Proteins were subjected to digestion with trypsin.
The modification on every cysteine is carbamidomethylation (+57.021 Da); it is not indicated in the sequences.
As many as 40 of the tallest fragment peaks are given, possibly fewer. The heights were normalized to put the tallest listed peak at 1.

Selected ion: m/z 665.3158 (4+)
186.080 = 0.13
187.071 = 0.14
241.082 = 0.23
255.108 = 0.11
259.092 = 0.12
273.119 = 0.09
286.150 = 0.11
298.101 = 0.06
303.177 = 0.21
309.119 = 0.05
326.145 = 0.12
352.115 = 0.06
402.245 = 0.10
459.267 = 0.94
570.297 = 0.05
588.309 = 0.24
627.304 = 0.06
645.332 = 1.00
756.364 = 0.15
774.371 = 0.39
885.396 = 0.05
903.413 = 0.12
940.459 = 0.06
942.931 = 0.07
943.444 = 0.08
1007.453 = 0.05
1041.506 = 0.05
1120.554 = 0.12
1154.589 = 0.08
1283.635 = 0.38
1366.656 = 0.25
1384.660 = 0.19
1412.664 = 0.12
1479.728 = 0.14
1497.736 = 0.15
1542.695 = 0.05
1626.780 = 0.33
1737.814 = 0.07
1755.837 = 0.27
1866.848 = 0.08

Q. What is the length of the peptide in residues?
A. 23 residues in total.

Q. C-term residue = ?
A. The residue is arginine (R).

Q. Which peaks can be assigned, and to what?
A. y2 +QR = 303.177; y3 +V = 402.245; y4 +G = 459.267; y5 +E = 588.309; y6 +G = 645.332; y7 +E = 774.371; y8 +E = 903.413; b3 +GQS = 273.119; b9 = 1007.453; b10 +L = 1120.554; b12 +YT = 1384.660; b13 +L = 1497.736; b14 +E = 1626.780; b15 +E = 1755.837; b16++ +E = 942.931; y2-NH3 = 286.150; y5-H2O = 570.297; y7-H2O = 756.364; y8-H2O = 885.396; b3-H2O = 255.108; b4-H2O = 326.145; b12-H2O = 1366.656; b13-H2O = 1479.728; b15-H2O = 1737.814; b16-H2O = 1866.848; EG internal = 187.071; EE-H2O internal = 241.082; EE internal = 259.092

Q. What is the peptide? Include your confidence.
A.
* GQSAPWKDHLYTLEEEEGEGVQR | 99%

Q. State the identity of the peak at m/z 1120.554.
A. The ion at m/z 1120.554 is b10, corresponding to the first 10 residues (GQSAPWKDHL), charge 1+.

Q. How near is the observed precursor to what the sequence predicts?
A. Theoretical m/z 665.3162; mass error -0.6 ppm.

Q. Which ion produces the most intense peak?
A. m/z 645.332 is identified as y6, representing the last 6 residues (GEGVQR), charge 1+.